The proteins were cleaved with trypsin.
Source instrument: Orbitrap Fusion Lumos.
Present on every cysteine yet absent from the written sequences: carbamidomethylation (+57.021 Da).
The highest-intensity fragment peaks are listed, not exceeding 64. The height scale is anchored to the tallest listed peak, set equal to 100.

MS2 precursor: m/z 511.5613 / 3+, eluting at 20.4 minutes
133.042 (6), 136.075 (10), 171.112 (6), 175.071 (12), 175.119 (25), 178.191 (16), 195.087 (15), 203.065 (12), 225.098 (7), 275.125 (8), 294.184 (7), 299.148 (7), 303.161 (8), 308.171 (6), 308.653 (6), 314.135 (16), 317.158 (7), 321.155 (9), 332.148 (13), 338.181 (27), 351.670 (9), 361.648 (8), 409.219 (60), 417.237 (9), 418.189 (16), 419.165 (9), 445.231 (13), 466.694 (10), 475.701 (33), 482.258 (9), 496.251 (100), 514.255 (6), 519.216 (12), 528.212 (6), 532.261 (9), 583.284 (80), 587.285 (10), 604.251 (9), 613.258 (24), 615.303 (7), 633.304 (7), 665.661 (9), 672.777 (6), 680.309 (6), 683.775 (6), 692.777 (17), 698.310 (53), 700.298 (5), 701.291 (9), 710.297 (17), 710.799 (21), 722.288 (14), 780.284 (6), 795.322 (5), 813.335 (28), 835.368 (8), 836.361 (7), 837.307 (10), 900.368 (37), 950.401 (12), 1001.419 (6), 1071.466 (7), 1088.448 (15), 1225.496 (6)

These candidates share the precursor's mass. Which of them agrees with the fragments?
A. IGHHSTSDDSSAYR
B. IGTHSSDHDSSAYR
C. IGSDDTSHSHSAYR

Option A. Tally of matched b and y ions: 24 for A, 13 for B and 11 for C.

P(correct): 0.99
Peak annotations: 136.075 imm Y, 171.112 b2, 175.071 int(SS), 175.119 y1, 195.087 int(GH), 203.065 int(SD), 225.098 int(HS), 275.125 int(HH), 308.171 b3, 317.158 b6++, 321.155 y2-NH3, 332.148 int(GHH), 338.181 y2, 351.670 b7-H2O++, 409.219 y3, 417.237 a4, 418.189 b8++, 445.231 b4, 466.694 b9-H2O++, 475.701 b9++, 496.251 y4, 514.255 b5-H2O, 519.216 b10++, 532.261 b5, 583.284 y5, 604.251 y11-H2O++, 613.258 y11++, 615.303 b6-H2O, 633.304 b6, 672.777 y12-H2O++, 698.310 y6, 701.291 y13-H2O++, 710.297 y13++, 710.799 y13++ isotope, 795.322 y7-H2O, 813.335 y7, 835.368 b8, 900.368 y8, 950.401 b9, 1001.419 y9, 1088.448 y10, 1225.496 y11